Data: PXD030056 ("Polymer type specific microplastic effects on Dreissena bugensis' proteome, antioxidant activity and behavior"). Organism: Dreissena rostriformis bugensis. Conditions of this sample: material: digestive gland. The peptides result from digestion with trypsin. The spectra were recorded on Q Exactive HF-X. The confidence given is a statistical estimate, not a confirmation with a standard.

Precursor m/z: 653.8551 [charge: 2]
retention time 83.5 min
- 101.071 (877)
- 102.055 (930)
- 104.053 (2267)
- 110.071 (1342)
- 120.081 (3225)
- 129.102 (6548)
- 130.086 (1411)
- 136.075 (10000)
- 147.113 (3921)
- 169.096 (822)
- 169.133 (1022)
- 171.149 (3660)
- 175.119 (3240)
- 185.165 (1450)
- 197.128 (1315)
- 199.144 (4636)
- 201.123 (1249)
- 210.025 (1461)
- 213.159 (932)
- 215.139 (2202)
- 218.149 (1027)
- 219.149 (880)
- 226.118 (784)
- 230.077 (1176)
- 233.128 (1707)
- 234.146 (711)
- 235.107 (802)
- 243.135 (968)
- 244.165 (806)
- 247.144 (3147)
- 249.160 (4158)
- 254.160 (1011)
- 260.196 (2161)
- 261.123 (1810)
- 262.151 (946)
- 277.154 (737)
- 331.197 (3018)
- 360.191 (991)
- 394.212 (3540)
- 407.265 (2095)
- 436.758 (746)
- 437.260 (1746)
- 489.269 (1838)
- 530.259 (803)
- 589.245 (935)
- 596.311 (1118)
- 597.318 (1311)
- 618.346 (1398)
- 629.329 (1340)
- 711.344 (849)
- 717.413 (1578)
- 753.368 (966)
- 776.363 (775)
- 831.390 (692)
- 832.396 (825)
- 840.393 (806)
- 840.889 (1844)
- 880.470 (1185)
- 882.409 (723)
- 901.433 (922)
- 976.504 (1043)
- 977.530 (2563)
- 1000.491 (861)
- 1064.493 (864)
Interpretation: VVMPYVSTVPSK
Est. probability: 99%
Mods: none
Formula: C60H99N13O17S
Theoretical neutral mass: 1305.7003 Da
Matched intensity: 41%
Backbone bonds with an ion: 8 of 11
Protein: Integrin beta (DPMN_036861, A0A9D4MDC5)
Observed mass: 1305.696 Da
Order not shown by the fragments: S7-V9
Assigned peaks:
- 101.071 (877) ?
- 102.055 (930) ?
- 104.053 (2267) imm M
- 110.071 (1342) ?
- 120.081 (3225) ?
- 129.102 (6548) y1-H2O
- 130.086 (1411) y1-NH3
- 136.075 (10000) imm Y
- 147.113 (3921) y1
- 169.096 (822) ?
- 169.133 (1022) ?
- 171.149 (3660) a2
- 175.119 (3240) ?
- 185.165 (1450) ?
- 197.128 (1315) ?
- 199.144 (4636) b2
- 201.123 (1249) ?
- 210.025 (1461) ?
- 213.159 (932) ?
- 215.139 (2202) ?
- 218.149 (1027) ?
- 219.149 (880) ?
- 226.118 (784) ?
- 230.077 (1176) ?
- 233.128 (1707) ?
- 234.146 (711) y2
- 235.107 (802) ?
- 243.135 (968) ?
- 244.165 (806) ?
- 247.144 (3147) ?
- 249.160 (4158) ?
- 254.160 (1011) ?
- 260.196 (2161) ?
- 261.123 (1810) ?
- 262.151 (946) ?
- 277.154 (737) ?
- 331.197 (3018) y3
- 360.191 (991) internal PYV
- 394.212 (3540) ?
- 407.265 (2095) ?
- 436.758 (746) ?
- 437.260 (1746) ?
- 489.269 (1838) y9^2+
- 530.259 (803) ?
- 589.245 (935) ?
- 596.311 (1118) ?
- 597.318 (1311) ?
- 618.346 (1398) y6
- 629.329 (1340) ?
- 711.344 (849) ?
- 717.413 (1578) y7
- 753.368 (966) ?
- 776.363 (775) ?
- 831.390 (692) ?
- 832.396 (825) ?
- 840.393 (806) ?
- 840.889 (1844) ?
- 880.470 (1185) y8
- 882.409 (723) ?
- 901.433 (922) ?
- 976.504 (1043) ?
- 977.530 (2563) y9
- 1000.491 (861) ?
- 1064.493 (864) ?